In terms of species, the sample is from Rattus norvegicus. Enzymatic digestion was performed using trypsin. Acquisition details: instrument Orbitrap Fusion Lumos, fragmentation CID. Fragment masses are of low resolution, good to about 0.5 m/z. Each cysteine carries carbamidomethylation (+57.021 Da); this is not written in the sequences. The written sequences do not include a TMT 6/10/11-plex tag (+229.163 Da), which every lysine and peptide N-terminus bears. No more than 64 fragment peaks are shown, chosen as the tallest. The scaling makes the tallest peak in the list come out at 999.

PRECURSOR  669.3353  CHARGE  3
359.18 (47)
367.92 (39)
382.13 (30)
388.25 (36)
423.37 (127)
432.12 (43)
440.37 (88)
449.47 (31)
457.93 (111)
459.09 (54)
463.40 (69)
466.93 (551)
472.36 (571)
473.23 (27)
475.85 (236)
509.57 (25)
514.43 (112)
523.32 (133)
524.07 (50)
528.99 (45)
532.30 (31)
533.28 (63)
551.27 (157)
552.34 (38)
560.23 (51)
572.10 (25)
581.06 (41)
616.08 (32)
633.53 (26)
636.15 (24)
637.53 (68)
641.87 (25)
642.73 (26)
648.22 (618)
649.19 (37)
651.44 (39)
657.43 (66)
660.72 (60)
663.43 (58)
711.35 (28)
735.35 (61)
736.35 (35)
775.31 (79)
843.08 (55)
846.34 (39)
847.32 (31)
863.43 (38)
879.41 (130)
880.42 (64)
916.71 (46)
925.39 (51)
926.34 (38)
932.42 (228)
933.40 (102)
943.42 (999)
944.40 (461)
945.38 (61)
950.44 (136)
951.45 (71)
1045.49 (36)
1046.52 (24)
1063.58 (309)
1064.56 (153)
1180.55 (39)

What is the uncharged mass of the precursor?
2004.984 Da; that is (m/z − 1.00728) times 3.

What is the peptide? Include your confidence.
SFSPSQSLPASQTHM(+15.99)R
Confidence: high, 99%
Close rivals: none

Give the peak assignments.
y8++ (472.36); b7++ (475.85); a3+ or b8-H2O++ (523.32); b8++ (532.30); b3-H2O+ (533.28); b3+ (551.27); b3+ isotope (552.34); y4+ (560.23); b4+ (648.22); b4+ isotope (649.19); b5+ (735.35); b5+ isotope (736.35); y6+ (775.31); b14++ (843.08); b6+ (863.43); y8-H2O+ (925.39); b7-H2O+ (932.42); y8+ (943.42); y8+ isotope (944.40); b7+ (950.44); b7+ isotope (951.45); b8-H2O+ (1045.49); b8+ (1063.58); b8+ isotope (1064.56)

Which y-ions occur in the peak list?
y4, y6 and y8.

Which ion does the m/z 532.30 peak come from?
The peak at m/z 532.30 belongs to b8++, i.e. the first 8 residues (SFSPSQSL), charge 2+.

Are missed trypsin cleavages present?
The peptide contains none.